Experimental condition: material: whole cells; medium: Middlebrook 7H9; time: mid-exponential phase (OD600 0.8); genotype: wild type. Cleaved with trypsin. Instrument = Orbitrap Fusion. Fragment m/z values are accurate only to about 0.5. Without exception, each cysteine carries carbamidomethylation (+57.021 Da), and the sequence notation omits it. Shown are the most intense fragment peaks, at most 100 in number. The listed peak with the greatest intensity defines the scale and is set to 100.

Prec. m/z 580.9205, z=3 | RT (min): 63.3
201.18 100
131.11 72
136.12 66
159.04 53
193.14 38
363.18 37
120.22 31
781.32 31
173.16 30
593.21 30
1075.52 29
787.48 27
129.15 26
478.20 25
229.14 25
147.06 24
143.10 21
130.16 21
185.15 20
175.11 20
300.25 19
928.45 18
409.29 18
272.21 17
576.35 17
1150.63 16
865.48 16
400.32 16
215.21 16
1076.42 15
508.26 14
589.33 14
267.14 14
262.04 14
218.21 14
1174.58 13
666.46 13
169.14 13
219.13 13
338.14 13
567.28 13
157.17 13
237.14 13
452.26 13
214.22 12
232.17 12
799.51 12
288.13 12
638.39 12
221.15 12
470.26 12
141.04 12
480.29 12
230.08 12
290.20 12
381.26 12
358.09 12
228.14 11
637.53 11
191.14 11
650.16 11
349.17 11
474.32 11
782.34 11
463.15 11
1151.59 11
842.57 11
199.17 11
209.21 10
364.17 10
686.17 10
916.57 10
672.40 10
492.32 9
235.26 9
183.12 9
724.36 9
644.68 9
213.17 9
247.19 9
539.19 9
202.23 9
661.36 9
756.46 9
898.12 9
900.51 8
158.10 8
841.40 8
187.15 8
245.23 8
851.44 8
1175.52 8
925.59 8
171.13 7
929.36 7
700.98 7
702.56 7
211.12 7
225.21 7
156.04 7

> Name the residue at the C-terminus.
It is arginine (R).

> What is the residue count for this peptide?
16 residues long.

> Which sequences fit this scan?
1) SAAAEHVFFGMDDMGR (very strong, 99%)

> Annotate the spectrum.
120.22: F immonium, 131.11: a2, 141.04: b2-H2O, 159.04: b2, 175.11: y1, 232.17: y2, 363.18: y3, 364.17: y3 isotope, 478.20: y4, 567.28: b6, 593.21: y5, 724.36: y6, 756.46: y13²⁺, 781.32: y7, 782.34: y7 isotope, 928.45: y8, 929.36: y8 isotope, 1075.52: y9, 1076.42: y9 isotope, 1174.58: y10, 1175.52: y10 isotope

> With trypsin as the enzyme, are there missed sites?
The peptide contains none.

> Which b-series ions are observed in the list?
b2 and b6.

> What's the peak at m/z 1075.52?
The signal at m/z 1075.52 corresponds to y9, namely the last 9 residues (FFGMDDMGR), charge 1+.